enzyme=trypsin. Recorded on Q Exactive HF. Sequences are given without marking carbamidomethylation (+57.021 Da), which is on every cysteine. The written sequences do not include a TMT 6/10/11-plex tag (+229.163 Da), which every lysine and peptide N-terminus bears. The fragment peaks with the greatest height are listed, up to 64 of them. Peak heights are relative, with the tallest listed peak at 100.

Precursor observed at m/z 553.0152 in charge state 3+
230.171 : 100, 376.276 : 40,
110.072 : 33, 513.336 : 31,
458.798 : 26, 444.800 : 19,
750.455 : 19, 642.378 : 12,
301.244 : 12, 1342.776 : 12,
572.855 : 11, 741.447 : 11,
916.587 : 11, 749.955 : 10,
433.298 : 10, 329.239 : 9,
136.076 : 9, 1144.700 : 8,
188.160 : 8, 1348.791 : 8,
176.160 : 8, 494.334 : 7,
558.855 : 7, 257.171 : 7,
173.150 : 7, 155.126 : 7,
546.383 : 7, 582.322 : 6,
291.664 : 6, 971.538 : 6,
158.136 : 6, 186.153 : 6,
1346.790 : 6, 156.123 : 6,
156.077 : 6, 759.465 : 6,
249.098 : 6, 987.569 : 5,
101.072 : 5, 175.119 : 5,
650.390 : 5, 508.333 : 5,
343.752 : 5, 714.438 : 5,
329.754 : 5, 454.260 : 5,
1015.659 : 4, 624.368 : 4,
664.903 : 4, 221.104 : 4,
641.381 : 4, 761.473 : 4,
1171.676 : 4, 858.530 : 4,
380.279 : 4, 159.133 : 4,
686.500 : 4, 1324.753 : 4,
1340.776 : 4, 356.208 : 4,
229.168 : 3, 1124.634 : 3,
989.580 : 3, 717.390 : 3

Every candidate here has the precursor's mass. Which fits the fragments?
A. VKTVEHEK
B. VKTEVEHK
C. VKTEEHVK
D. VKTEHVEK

Choose B, VKTEVEHK. In terms of matched b and y ions, the counts are 10 for A, 17 for B, 10 for C and 10 for D.

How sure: 0.99
Assigned peaks:
ion	m/z
intact tag	230.171
y1	376.276
imm. H	110.072
y2	513.336
b4^2+	458.798
y3	642.378
a1	301.244
b6^2+	572.855
y4	741.447
b4	916.587
b1	329.239
b6	1144.700
y2^2+	257.171
y6	971.538
b5^2+	508.333
b2^2+	343.752
b5	1015.659
y3-H2O	624.368
y7^2+	664.903
b7^2+	641.381
b2	686.500